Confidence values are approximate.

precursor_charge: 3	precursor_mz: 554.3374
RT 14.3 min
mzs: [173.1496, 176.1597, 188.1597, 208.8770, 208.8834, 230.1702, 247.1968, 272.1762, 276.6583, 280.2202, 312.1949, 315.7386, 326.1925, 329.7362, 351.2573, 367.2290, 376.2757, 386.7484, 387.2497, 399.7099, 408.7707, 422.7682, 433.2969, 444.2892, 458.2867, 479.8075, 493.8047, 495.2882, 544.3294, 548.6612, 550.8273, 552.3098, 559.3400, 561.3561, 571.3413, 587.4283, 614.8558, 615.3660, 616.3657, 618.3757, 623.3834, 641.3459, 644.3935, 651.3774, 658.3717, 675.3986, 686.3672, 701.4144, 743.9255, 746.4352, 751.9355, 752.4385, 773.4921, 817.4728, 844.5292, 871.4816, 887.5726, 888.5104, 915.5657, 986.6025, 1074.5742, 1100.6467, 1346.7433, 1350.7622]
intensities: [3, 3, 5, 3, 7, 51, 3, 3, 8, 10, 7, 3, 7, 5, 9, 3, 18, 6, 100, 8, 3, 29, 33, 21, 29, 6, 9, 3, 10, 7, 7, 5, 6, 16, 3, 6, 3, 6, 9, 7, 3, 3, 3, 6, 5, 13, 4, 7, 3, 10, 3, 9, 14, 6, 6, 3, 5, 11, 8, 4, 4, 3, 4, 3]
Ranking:
  [TMT6plex]-K[TMT6plex]ADAAANQGK[TMT6plex], 0.99
Formula: C63[13C]12H128N17[15N]3O21 | Explained intensity: 67% | Bonds covered: 9 of 9 | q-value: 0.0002 | Protein's organism: Homo sapiens | Precursor neutral mass: 1659.990 Da | Order not fixed by the main ion series: none
What each peak is: 230.1702 -> tag ion, 329.7362 -> b2(2+), 376.2757 -> y1, 387.2497 -> b3(2+), 422.7682 -> b4(2+), 433.2969 -> y2, 458.2867 -> b5(2+), 493.8047 -> b6(2+), 544.3294 -> y3-NH3, 548.6612 -> p-NH3(3+), 550.8273 -> b7(2+), 561.3561 -> y3, 587.4283 -> b1, 614.8558 -> b8(2+), 658.3717 -> y4-NH3, 675.3986 -> y4, 746.4352 -> y5, 773.4921 -> b3, 817.4728 -> y6, 844.5292 -> b4, 871.4816 -> y7-NH3, 887.5726 -> a5, 888.5104 -> y7, 915.5657 -> b5, 986.6025 -> b6, 1074.5742 -> y9, 1100.6467 -> b7

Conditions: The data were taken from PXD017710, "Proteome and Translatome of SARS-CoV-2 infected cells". The specimen is from Homo sapiens. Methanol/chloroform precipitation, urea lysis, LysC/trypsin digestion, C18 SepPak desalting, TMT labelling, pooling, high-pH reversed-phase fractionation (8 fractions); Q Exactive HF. Conditions of this sample: run type: fraction series; material: cells; fraction: 5. Proteolysis: trypsin. Spectra were recorded on Q Exactive HF using HCD fragmentation.